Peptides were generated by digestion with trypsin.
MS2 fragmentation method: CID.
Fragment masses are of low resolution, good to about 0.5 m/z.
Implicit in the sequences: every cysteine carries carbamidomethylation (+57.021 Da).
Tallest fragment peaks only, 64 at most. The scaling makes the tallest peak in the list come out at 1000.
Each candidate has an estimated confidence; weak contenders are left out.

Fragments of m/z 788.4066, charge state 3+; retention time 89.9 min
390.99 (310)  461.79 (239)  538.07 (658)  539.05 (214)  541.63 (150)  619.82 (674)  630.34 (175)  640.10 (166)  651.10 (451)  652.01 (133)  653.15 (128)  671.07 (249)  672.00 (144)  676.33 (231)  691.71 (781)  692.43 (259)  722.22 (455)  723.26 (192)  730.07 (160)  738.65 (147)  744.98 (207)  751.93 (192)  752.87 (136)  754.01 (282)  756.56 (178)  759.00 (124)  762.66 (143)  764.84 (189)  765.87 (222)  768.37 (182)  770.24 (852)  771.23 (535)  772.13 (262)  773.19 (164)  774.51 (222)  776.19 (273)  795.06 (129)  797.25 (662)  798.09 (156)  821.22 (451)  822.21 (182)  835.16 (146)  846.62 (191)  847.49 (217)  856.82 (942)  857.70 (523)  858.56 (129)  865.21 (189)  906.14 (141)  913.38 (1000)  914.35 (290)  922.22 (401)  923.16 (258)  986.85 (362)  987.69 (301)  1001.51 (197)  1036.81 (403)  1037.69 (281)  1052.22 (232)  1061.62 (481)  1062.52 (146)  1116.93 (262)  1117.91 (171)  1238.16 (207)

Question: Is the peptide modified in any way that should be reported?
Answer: No reportable modification.

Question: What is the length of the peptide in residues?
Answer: Residue count: 21.

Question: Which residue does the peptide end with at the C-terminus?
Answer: R, that is, arginine.

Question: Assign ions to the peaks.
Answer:
| m/z | ion |
|---|---|
| 390.99 | y3 |
| 538.07 | y4 |
| 651.10 | y5 |
| 722.22 | y6 |
| 835.16 | y7 |
| 797.25 | y14 2+ |
| 846.62 | y15 2+ |
| 1061.62 | y19 2+ |
| 770.24 | b7 |
| 764.84 | b14 2+ |
| 821.22 | b15 2+ |
| 856.82 | b16 2+ |
| 913.38 | b17 2+ |
| 986.85 | b18 2+ |
| 539.05 | y4 M+1 |
| 652.01 | y5 M+1 |
| 723.26 | y6 M+1 |
| 771.23 | b7 M+1 |

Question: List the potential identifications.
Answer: {"LQPFGQVPAFQDEAIALFESR": "99%"}

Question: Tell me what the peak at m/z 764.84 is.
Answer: The signal at m/z 764.84 is annotated b14 2+: the first 14 residues (LQPFGQVPAFQDEA), charge 2+.

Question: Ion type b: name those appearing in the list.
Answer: b7, b14, b15, b16, b17 and b18.